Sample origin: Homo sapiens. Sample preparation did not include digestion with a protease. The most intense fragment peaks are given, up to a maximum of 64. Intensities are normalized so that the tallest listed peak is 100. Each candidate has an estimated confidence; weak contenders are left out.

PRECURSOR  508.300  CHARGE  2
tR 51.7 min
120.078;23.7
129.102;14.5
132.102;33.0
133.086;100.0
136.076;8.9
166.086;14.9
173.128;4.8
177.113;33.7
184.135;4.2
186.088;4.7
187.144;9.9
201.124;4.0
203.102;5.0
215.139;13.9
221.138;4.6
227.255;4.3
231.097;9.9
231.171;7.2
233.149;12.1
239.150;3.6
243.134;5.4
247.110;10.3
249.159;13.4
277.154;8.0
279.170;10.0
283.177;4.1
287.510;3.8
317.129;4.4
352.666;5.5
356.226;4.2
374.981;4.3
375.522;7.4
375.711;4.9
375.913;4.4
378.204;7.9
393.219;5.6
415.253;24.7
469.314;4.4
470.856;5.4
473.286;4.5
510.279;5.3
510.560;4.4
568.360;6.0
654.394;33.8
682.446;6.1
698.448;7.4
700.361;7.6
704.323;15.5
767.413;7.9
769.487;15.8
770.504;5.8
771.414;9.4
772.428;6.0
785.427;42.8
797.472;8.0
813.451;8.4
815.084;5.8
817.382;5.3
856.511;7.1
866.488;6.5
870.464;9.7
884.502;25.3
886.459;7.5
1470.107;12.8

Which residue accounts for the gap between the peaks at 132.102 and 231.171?
The gap amounts to 99.069; the matching residue is valine (V) at residue mass 99.068.

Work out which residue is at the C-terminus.
Leucine or isoleucine [L/I].

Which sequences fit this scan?
#1 KQVLGQMVI [0.98]

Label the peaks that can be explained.
132.102 y1; 231.171 y2; 356.226 b3; 469.314 b4; 654.394 b6; 785.427 b7; 393.219 b7^2; 884.502 b8; 870.464 y8-17; 239.150 b2-18; 767.413 b7-18; 866.488 b8-18; 856.511 a8; 317.129 internal GQM

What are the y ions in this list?
y1 and y2.

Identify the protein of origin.
Proteasome subunit beta type-4 (PSMB4, P28070), residues 109 to 117.